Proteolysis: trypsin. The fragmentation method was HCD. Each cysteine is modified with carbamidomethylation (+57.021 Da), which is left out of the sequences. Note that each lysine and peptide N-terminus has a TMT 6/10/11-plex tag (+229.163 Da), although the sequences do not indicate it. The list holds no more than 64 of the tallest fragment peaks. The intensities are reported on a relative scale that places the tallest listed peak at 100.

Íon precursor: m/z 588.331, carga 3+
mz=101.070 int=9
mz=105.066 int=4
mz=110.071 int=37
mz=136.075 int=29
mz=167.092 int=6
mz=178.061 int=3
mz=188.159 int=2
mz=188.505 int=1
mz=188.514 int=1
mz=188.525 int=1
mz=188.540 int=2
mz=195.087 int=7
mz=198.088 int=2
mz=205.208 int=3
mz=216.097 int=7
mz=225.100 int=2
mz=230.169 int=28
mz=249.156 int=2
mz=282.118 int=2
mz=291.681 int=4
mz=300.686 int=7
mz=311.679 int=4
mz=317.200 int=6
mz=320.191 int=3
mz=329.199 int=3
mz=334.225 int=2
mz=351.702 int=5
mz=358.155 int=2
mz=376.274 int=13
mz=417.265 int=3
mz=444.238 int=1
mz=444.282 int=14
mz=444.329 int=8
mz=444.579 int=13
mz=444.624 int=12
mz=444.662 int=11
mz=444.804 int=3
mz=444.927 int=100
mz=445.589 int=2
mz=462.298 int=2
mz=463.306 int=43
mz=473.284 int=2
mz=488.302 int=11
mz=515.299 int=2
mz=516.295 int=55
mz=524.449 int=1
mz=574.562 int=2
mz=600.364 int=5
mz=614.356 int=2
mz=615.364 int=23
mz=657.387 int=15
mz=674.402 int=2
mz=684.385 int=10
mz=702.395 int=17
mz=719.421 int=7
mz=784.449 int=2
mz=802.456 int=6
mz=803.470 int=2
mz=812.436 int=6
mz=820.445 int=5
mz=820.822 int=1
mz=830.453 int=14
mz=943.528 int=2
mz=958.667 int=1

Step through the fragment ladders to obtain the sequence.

Precursor at m/z 588.331 and 3+, hence neutral mass 1761.971 Da.

y-ion series, C-terminus onward, starting at 19.018 (water plus a proton):
y1 376.274: +357.256 = K(+229.16)
y2 463.306: +87.032 = S
y3 600.364: +137.058 = H
y4 657.387: +57.023 = G
y5 820.445: +163.058 = Y
MH+ exceeds the last y ion by 942.53, corresponding to unidentified residues

b ladder, starting at 1.007 for a proton, read from the N-terminus:
b1 317.200: +316.193 = S with the terminal +229.16
b3 516.295: +199.095 = a gap, perhaps A + Q
b4 615.364: +99.069 = V
b5 702.395: +87.031 = S
b6 830.453: +128.058 = Q

Across the two ladders, b 830.453 to the complement of y 820.445: 113.09 = L/I

Result: S<gap 199.095>VSQLYGHSK, incomplete where a mass is shown. Mass does not tell L from I, so L stands for either.

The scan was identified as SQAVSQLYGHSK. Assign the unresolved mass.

199.095 Da is QA, whose residues add up to 199.096.
Whole peptide: calculated 1761.978 Da, measured 1761.971.

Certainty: confident
Marked peaks: 376.274 y1; 463.306 y2; 600.364 y3; 300.686 y3^2; 657.387 y4; 329.199 y4^2; 820.445 y5; 317.200 b1; 516.295 b3; 615.364 b4; 702.395 b5; 830.453 b6; 291.681 y3-18^2; 320.191 y4-18^2; 684.385 b5-18; 812.436 b6-18; 417.265 a2; 488.302 a3; 674.402 a5; 802.456 a6; 167.092 internal GH-28; 195.087 internal GH; 198.088 internal SQ-18; 216.097 internal SQ; 225.100 internal HS; 282.118 internal GHS; 358.155 internal YGH; 101.070 Q immonium; 110.071 H immonium; 136.075 Y immonium; 230.169 intact tag; 803.470 a6 isotope